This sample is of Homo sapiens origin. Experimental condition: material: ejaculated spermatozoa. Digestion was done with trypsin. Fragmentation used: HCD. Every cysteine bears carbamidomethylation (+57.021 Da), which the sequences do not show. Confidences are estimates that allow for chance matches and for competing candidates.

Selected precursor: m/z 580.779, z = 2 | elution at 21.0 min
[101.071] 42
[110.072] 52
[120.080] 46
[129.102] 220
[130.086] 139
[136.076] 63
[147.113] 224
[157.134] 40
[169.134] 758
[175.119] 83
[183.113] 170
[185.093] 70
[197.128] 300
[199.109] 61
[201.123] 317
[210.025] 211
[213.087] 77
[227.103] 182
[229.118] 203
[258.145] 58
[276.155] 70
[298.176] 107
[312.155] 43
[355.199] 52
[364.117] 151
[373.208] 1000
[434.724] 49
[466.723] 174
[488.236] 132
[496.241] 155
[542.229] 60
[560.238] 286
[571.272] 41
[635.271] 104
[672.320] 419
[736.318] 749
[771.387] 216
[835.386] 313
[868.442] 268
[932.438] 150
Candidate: IDPVTM[Oxidation]DPEK, probability 99%
Modified residues: oxidation on M6 | Formula: C49H81N11O19S | Calculated monoisotopic mass: 1159.5431 Da | Intensity explained: 88% | Cleavages seen: 8 of 9 | From protein: Dynein axonemal heavy chain 8 (DNAH8, Q96JB1) | Residues: 3198-3207 | Species: Homo sapiens | Order not shown by the fragments: I1-D2
Peak assignments: 147.113: y1 +K, 276.155: y2 +E, 373.208: y3 +P, 488.236: y4 +D, 635.271: y5 +M[Oxidation], 736.318: y6 +T, 835.386: y7 +V, 932.438: y8 +P, 466.723: y8++, 229.118: b2 +ID, 129.102: y1-H2O, 130.086: y1-NH3, 258.145: y2-H2O, 355.199: y3-H2O, 571.272: y5-CH4SO, 672.320: y6-CH4SO, 771.387: y7-CH4SO, 868.442: y8-CH4SO, 434.724: y8-CH4SO++, 201.123: a2, 298.176: a3, 169.134: internal PV-CO, 185.093: internal DP-CO, 197.128: internal PV, 199.109: internal PE-CO, 213.087: internal DP, 227.103: internal PE, 312.155: internal DPV, 364.117: internal TM[Oxidation]D, 560.238: internal PVTM[Oxidation]D